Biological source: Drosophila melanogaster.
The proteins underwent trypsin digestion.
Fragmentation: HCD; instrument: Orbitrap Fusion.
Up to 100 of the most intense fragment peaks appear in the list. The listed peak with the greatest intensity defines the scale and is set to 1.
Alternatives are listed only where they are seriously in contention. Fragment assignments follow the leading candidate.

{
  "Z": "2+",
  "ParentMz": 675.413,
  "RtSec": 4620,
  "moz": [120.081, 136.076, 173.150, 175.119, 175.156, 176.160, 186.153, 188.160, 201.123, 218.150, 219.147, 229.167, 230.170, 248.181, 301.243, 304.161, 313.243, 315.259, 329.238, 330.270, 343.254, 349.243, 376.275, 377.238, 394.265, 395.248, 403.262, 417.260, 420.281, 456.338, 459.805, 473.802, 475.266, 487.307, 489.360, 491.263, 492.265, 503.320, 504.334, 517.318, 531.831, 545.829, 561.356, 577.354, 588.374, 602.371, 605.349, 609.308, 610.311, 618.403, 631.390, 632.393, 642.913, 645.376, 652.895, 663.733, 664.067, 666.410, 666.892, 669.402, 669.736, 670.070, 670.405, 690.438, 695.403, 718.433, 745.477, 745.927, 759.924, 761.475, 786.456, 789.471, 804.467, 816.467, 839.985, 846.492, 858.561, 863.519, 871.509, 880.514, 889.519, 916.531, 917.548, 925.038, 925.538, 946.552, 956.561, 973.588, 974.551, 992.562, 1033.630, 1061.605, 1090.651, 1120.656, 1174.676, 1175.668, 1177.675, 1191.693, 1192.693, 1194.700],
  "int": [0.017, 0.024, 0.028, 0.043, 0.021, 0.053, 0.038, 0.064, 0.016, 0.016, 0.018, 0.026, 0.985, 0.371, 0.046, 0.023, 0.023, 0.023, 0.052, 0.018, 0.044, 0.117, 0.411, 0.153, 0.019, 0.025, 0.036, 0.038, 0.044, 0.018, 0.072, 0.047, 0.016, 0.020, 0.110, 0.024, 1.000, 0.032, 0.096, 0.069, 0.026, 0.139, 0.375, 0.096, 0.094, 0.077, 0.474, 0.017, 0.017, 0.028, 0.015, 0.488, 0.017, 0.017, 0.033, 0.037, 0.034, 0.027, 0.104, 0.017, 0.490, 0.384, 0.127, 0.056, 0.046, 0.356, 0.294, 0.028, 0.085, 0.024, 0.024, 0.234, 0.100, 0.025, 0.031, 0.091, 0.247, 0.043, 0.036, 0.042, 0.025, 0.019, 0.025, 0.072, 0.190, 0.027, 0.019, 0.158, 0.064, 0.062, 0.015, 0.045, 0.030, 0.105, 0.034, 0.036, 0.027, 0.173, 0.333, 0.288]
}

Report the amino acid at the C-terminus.
K = lysine.

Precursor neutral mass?
1348.811 Da, which is the difference m/z − 1.00728 multiplied by 2.

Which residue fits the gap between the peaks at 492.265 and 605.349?
Delta = 113.084; match: leucine or isoleucine (L/I) (residue mass 113.084).

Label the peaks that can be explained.
120.081 -> immonium F; 230.170 -> intact tag; 349.243 -> a(1); 376.275 -> y(1); 377.238 -> b(1); 487.307 -> y(2)-NH3; 492.265 -> b(2); 504.334 -> y(2); 561.356 -> y(3); 577.354 -> a(3); 605.349 -> b(3); 632.393 -> y(4); 666.410 -> precursor-H2O^2+; 690.438 -> a(4); 718.433 -> b(4); 745.477 -> y(5); 761.475 -> a(5); 789.471 -> b(5); 846.492 -> b(6); 858.561 -> y(6); 946.552 -> a(7); 956.561 -> y(7)-NH3; 973.588 -> y(7); 974.551 -> b(7)

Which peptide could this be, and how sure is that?
[+229.1629]-FDIIAGQK[+229.1629] (very strong, 99%)